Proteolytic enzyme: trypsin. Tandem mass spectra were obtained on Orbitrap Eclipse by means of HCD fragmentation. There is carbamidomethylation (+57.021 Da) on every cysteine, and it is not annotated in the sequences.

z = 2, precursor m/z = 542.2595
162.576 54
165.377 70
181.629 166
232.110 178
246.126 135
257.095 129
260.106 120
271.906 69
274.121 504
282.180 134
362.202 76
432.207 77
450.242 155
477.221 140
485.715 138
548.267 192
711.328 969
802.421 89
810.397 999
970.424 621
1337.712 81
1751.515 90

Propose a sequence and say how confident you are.
ICVYADQSK
Match confidence: 99%
Runners-up: -

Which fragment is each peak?
362.20 (y(3)); 548.27 (y(5)); 711.33 (y(6)); 810.40 (y(7)); 970.42 (y(8)); 485.72 (y(8)(2+)); 274.12 (b(2)); 246.13 (a(2)); 232.11 (int(CV-28)); 260.11 (int(CV))

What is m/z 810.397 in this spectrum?
m/z 810.397 is labelled y(7), which refers to the last 7 residues (VYADQSK), charge 1+.

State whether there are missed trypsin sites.
Zero missed sites.